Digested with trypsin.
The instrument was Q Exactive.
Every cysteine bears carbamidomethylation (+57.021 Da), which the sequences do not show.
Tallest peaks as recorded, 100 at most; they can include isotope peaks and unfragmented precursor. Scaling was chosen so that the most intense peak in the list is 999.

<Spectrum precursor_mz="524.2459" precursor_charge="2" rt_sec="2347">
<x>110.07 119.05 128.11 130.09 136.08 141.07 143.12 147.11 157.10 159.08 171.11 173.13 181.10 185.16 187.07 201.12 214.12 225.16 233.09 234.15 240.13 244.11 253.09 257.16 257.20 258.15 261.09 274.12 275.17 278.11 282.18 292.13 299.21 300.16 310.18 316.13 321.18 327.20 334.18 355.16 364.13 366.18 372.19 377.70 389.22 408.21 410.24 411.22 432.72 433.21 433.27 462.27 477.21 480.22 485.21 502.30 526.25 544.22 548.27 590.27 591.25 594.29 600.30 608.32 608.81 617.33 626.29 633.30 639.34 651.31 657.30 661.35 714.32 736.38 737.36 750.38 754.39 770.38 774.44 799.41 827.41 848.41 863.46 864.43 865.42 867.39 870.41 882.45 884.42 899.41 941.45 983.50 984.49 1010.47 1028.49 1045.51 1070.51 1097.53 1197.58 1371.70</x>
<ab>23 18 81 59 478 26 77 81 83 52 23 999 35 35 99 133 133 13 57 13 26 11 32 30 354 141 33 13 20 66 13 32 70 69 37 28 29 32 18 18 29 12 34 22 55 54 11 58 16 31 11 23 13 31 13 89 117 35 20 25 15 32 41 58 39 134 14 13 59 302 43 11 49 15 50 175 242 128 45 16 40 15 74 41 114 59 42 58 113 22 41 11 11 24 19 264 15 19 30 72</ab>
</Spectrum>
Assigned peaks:
147.11 → y1
310.18 → y2
411.22 → y3
526.25 → y4
639.34 → y5
770.38 → y6
884.42 → y7
278.11 → b2
130.09 → y1-NH3
867.39 → y7-NH3
261.09 → b2-NH3
136.08 → Y immonium
Proposed peptides:
1. YNMIDTYK, near certain
PTMs: none
Formula: C47H70N10O15S
Monoisotopic mass: 1046.4743 Da
Mass error: +2.8 ppm
Explained intensity: 19%
Bonds covered: 7 of 7
Protein match: Uncharacterized protein (FUT82_09005, A0A0B7GSV9)
Measured neutral mass: 1046.477 Da
Probably co-isolated: SIGVGLYQHDLNQK [z=3] - b2 201.12, b3 258.15, y2 275.17, y3 389.22, y4 502.30, y5 617.33, y6 754.39, y7 882.45, y8 1045.51, y12 1371.70